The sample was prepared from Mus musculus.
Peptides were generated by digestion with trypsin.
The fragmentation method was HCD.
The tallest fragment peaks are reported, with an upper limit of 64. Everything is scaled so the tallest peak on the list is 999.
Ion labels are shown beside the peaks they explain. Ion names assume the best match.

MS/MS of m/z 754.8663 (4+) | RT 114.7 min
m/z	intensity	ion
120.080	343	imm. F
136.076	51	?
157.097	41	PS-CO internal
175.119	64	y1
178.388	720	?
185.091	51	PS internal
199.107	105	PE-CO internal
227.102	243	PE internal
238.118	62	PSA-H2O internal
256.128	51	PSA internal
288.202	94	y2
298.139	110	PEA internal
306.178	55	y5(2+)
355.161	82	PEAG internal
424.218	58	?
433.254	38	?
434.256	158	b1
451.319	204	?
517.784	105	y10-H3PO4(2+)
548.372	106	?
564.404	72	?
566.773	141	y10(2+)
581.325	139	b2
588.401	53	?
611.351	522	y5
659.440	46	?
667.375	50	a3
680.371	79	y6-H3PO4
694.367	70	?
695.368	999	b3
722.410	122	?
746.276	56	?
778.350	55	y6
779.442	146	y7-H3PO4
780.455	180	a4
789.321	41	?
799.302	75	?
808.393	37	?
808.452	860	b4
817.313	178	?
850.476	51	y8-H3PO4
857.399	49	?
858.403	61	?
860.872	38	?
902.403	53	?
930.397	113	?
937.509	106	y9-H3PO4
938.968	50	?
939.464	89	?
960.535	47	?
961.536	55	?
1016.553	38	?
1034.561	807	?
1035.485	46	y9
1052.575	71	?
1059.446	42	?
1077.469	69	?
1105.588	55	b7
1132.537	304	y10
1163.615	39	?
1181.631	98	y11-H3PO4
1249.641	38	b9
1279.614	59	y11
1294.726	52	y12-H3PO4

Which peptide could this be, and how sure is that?
1. [TMTpro]-EFNIPEAGSSC[Carbamidomethyl]GALFPSAVS[Phospho]PPELR, 98%

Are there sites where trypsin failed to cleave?
Zero missed sites.

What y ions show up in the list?
y1, y2, y5, y6, y9, y10 and y11.